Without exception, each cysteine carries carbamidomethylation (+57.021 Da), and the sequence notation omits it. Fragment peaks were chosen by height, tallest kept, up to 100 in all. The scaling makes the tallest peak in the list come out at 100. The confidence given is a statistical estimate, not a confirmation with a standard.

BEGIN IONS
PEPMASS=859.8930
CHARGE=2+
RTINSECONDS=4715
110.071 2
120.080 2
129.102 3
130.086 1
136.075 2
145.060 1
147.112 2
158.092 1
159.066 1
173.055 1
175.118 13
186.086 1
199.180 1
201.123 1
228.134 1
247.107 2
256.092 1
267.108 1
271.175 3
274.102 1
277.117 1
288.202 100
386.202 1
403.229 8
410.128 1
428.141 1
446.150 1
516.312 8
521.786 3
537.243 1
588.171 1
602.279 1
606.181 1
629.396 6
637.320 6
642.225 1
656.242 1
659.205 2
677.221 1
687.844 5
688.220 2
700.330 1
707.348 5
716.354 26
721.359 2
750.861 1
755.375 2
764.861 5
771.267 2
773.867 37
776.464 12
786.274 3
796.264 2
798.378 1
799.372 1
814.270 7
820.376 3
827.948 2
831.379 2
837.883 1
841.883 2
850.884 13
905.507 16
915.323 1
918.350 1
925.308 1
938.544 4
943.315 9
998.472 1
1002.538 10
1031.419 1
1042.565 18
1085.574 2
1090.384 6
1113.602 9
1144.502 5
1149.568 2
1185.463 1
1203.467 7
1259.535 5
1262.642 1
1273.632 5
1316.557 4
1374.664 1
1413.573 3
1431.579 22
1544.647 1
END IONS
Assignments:
175.118  y1
288.202  y2
403.229  y3
516.312  y4
629.396  y5
776.464  y6
905.507  y7
1042.565  y8
521.786  y8++
1113.602  y9
1273.632  y10
637.320  y10++
687.844  y11++
716.354  y12++
773.867  y13++
831.379  y14++
173.055  b2
446.150  b5
606.181  b6
677.221  b7
814.270  b8
943.315  b9
1090.384  b10
1203.467  b11
1316.557  b12
1431.579  b13
158.092  y1-NH3
271.175  y2-NH3
386.202  y3-NH3
707.348  y12-H2O++
764.861  y13-H2O++
428.141  b5-H2O
588.171  b6-H2O
659.205  b7-H2O
796.264  b8-H2O
925.308  b9-H2O
1185.463  b11-H2O
1413.573  b13-H2O
145.060  a2
915.323  a9
850.884  precursor-H2O++
256.092  int(N[Deamidated]GT-H2O)
267.108  int(HE)
274.102  int(N[Deamidated]GT)
277.117  int(EF)
110.071  imm H
120.080  imm F
Best hit: GDN[Deamidated]GTCAHEFIIDLR
Chance of being right: 99%
Could also be: none close
PTMs: deamidation on N3; Molecular formula: C72H111N21O26S; Calculated monoisotopic mass: 1717.7730 Da; Mass error: -0.9 ppm; Measured neutral mass: 1717.771 Da; Order not shown by the fragments: none

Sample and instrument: Material from Marchantia polymorpha was analysed. Experimental condition: run type: fraction series; material: thallus with rhizoids; pooled conditions: Tak-1, Tak-2, Mpfer-1, Mpmri-1; extract: strong cation exchange fractionation; fraction: SCX fraction 7. The proteins underwent trypsin digestion. Run on Q Exactive Plus, fragmented with HCD.